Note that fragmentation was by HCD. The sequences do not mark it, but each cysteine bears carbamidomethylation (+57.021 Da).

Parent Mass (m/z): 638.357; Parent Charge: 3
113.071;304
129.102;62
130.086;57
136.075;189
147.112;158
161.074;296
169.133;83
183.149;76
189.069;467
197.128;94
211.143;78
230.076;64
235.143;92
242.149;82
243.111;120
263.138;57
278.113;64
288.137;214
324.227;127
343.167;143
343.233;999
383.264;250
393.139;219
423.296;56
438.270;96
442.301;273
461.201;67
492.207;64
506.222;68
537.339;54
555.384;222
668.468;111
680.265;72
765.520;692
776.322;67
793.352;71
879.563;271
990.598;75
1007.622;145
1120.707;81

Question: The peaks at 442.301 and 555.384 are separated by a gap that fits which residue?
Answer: The spacing comes out at 113.083. That corresponds to leucine or isoleucine (L/I), residue mass 113.084.

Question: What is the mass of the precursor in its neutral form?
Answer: With 1.00728 as the proton mass, (m/z − 1.00728) × 3 = 1912.049 Da.

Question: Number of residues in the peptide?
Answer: A total of 17 residues.

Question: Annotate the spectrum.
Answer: 147.112 is y1; 343.233 is y3; 442.301 is y4; 555.384 is y5; 668.468 is y6; 765.520 is y7; 383.264 is y7^2; 879.563 is y8; 1007.622 is y9; 1120.707 is y10; 189.069 is b2; 288.137 is b3; 680.265 is b6; 793.352 is b7; 129.102 is y1-18; 130.086 is y1-17; 990.598 is y9-17; 776.322 is b7-17; 161.074 is a2; 169.133 is VP-28 internal; 183.149 is PL-28 internal; 197.128 is VP internal; 211.143 is PL internal; 230.076 is ND internal; 235.143 is VY-28 internal; 242.149 is LQ internal; 263.138 is VY internal; 278.113 is YN internal; 324.227 is PLL internal; 393.139 is YND internal; 423.296 is PLLV internal; 438.270 is NPLL internal; 492.207 is VYND internal; 506.222 is YNDL internal; 136.075 is imm(Y)

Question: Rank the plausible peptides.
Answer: {"GMVYNDLLQNPLLVPVK": "99%"}

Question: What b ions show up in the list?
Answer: b2, b3, b6 and b7.